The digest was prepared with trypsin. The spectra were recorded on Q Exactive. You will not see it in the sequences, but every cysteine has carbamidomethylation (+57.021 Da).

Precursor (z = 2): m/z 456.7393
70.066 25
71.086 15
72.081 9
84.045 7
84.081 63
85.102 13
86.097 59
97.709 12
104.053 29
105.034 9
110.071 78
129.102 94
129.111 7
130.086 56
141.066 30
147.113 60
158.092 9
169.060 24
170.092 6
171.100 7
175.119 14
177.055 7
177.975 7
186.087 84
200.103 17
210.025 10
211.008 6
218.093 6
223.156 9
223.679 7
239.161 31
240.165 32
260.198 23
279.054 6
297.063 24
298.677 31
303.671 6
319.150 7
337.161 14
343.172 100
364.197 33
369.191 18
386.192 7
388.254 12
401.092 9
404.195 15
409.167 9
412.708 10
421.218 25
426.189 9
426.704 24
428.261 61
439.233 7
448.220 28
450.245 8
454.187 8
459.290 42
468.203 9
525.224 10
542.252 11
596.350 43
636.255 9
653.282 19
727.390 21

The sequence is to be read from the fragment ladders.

Taking the precursor at m/z 456.7393 with its charge of 2+, we get a neutral mass of 911.464 Da.

From the C-terminus, the y series, with water plus one proton (19.018) as its origin:
y1 147.113: +128.095 = K
y2 260.198: +113.085 = L/I
y3 388.254: +128.056 = Q
y4 459.290: +71.036 = A
y5 596.350: +137.060 = H
y6 727.390: +131.040 = M
What remains between the final y ion and the whole peptide (MH+)? 185.08 = a gap that could be A + N, or G + Q

b series, N-terminal end first, starting from the mass of a proton (1.007):
b2 186.087: +185.080 = a gap that could be A + N, or G + Q
b4 454.187: +268.100 = a gap that could be H + M
b5 525.224: +71.037 = A
b6 653.282: +128.058 = Q
The last b ion falls 241.18 short of MH+ minus water, which corresponds to a gap that could be K + L/I

Result: {185.080}MHAQLK, incomplete where a mass is shown. Leu and Ile weigh the same, so both are written L.

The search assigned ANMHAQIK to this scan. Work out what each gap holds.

185.080 Da is AN, whose residues add up to 185.080.
The peptide's calculated mass is 911.465 Da.

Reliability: 0.99
Matched peaks: y1-H2O 129.10 | b2 186.09 | immonium H 110.07 | immonium K-NH3 84.08 | y1 147.11 | immonium L/I 86.10 | y1-NH3 130.09 | y5 596.35 | y4 459.29 | y6^2+ 364.20 | y5^2+ 298.68 | immonium M 104.05 | precursor-NH3^2+ 448.22 | y7^2+ 421.22 | b2-NH3 169.06 | y2 260.20 | y6 727.39 | b6 653.28 | int(AQ) 200.10 | int(HAQ) 337.16 | y3 388.25 | b5 525.22 | y7-NH3^2+ 412.71 | int(MHAQ) 468.20 | a2 158.09 | b6-NH3 636.26 | a4 426.19 | int(HAQI) 450.25 | b4 454.19 | immonium Q-NH3 84.05